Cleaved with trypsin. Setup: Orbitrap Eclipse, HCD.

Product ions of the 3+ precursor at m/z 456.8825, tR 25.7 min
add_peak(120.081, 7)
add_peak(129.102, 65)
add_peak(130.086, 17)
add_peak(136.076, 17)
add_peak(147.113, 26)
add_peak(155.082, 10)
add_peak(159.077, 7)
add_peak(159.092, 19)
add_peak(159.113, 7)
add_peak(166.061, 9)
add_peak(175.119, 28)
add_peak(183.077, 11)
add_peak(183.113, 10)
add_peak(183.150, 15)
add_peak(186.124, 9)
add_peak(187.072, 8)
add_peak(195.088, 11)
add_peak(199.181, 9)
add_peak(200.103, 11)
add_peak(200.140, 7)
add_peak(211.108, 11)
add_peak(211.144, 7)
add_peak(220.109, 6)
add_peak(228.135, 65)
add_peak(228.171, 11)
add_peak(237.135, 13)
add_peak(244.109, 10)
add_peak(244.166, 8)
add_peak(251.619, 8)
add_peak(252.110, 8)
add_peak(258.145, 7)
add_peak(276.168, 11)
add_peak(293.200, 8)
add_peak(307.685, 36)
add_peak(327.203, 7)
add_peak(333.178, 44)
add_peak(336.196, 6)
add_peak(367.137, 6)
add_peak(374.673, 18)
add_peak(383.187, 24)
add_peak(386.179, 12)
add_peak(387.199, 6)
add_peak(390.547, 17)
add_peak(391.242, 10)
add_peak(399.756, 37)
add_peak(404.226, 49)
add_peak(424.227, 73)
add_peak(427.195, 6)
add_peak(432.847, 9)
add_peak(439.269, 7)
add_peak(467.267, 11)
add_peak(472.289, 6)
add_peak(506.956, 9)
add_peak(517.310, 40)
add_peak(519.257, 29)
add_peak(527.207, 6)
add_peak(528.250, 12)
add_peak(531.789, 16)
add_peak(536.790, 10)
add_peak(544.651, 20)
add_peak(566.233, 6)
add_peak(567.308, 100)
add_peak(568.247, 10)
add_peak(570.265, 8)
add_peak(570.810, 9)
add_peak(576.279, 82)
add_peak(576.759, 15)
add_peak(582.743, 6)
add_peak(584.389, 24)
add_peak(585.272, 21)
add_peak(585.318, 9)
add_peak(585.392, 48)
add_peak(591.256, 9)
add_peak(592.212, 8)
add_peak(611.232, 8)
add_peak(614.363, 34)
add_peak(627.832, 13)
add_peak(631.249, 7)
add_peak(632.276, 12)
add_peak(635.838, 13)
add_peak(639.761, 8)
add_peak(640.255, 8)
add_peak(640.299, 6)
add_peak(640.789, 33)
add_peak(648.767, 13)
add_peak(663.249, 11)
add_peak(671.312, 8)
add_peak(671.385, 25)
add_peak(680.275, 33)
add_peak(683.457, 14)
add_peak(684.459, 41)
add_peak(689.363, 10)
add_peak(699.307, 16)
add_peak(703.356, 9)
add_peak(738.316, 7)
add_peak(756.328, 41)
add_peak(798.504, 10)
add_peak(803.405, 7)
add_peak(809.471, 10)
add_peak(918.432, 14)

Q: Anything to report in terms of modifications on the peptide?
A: None to report.

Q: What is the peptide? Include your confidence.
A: AQNHDNLGWGEK (firm)

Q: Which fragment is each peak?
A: 129.102 is y1-H2O; 130.086 is y1-NH3; 147.113 is y1; 159.092 is Imm-W; 183.077 is b2-NH3; 200.103 is b2; 251.619 is y4-NH3++; 258.145 is y2-H2O; 333.178 is y3; 367.137 is int NHD; 519.257 is y4; 528.250 is y9++; 566.233 is b5; 576.279 is y5; 576.759 is y10-NH3++; 585.272 is y10++; 640.299 is y11-H2O++; 640.789 is y11-NH3++; 663.249 is b6-NH3; 680.275 is b6; 689.363 is y6; 803.405 is y7; 918.432 is y8

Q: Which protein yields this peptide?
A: Iron-sulfur clusters transporter ABCB7, mitochondrial (Abcb7, A0A8C2MFD7), residues 712 to 723; number of other genes with the same peptide: 1.

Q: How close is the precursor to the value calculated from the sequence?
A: Error in ppm: +2.8 (calculated m/z 456.8812).

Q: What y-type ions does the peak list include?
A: y1, y3, y4, y5, y6, y7, y8, y9 and y10.